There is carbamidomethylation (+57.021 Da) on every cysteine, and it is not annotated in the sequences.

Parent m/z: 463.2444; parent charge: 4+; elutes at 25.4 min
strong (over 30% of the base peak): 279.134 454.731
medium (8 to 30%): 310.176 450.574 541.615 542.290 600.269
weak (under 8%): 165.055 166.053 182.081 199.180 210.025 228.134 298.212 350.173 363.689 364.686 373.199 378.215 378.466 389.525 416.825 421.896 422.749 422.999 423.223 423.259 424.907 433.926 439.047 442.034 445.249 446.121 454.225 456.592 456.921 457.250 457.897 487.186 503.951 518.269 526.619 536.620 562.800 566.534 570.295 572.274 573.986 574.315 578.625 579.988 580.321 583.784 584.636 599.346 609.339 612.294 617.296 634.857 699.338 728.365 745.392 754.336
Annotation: nothing assigned
Peptide candidates: no reliable match

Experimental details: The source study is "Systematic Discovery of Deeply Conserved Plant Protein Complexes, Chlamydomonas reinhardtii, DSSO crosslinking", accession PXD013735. Biological source: Chlamydomonas reinhardtii. Conditions of this sample: run type: fraction series; strain: UTEX 90; material: whole-cell native extract; treatment: DSSO crosslinking (0.5 mM, 1 hour); extract: size exclusion chromatography fraction of native extract; fraction: SEC fraction 13. The protein sample was treated with chymotrypsin for digestion. The spectra come from Orbitrap Fusion Lumos, and fragmentation was by CID.